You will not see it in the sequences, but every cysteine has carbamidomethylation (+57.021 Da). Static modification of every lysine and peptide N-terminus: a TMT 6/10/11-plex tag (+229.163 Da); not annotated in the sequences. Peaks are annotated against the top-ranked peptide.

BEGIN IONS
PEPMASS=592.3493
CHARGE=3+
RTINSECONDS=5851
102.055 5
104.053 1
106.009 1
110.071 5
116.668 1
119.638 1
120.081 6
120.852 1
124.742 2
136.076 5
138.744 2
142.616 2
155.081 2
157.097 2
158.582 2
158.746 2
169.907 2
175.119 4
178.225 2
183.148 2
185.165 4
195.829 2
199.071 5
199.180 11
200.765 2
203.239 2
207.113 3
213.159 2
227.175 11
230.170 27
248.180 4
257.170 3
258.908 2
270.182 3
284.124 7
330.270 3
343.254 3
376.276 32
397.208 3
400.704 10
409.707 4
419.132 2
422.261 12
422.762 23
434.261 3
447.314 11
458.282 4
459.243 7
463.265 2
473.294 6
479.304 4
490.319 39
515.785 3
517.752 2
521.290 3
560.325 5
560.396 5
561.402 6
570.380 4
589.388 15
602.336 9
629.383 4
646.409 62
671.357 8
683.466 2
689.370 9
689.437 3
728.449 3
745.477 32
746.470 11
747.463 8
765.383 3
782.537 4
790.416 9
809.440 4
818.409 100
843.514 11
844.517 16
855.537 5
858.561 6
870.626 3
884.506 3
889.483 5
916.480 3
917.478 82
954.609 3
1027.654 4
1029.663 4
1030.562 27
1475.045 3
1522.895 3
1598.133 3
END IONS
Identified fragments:
y1	376.276
y2	490.319
y3	589.388
y4	646.409
y5	745.477
y6	858.561
b1	343.254
b2	458.282
b4	602.336
b5	689.370
b6	818.409
b7	917.478
b8	1030.562
y2-NH3	473.294
y4-NH3	629.383
y5-NH3	728.449
b5-H2O	671.357
a6	790.416
a7	889.483
VG internal	157.097
VI-CO internal	185.165
VI internal	213.159
IVG internal	270.182
imm. E	102.055
intact tag	230.170
Suggested sequence: IDSGSEVIVGVNK
Conf.: very high
Explained intensity: 62% | Source protein: Methylmalonyl-CoA mutase, mitochondrial (MMUT, A0ABI7YG47) | Observed mass: 1774.026 Da

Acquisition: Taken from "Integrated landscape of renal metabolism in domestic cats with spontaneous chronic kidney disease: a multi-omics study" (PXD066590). The sample was sourced from Felis catus. Experimental condition: material: kidney medulla. Digested with trypsin. The instrument used was Orbitrap Fusion Lumos.